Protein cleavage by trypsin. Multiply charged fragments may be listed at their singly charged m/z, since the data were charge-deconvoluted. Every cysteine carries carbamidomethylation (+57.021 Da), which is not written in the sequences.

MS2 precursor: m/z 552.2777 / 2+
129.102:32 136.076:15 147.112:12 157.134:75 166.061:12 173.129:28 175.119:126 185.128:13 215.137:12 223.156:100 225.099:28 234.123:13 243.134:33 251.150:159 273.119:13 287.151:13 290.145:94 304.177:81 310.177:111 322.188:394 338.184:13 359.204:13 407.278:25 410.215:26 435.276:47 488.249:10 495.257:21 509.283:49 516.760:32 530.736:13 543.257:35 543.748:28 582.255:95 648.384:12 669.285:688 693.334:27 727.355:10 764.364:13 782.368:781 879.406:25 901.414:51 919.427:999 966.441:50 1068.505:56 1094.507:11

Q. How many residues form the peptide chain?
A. Length: 9 residues.

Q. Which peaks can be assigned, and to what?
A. 919.427 [y7] | 782.368 [y6] | 669.285 [y5] | 322.188 [b3] | 251.150 [LH internal] | 175.119 [y1] | 223.156 [LH-CO internal] | 582.255 [y4] | 290.145 [y2] | 304.177 [b3-H2O] | 157.134 [a2] | 901.414 [y7-H2O] | 435.276 [b4] | 516.760 [y8++] | 407.278 [a4] | 136.076 [immonium Y] | 185.128 [b2] | 338.184 [HLS internal] | 764.364 [y6-H2O] | 273.119 [y2-NH3]

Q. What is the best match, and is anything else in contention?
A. {"ALHLSYEDR": "very high, 99%"}

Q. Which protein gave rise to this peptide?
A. SFRICE_001654 (SFRICE_001654, A0A2H1VIE7, Spodoptera frugiperda), residues 54 to 62; the same sequence is also encoded elsewhere (other genes: 2).

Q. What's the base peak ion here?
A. For m/z 919.427, the assignment is y7: the last 7 residues (HLSYEDR), charge 1+.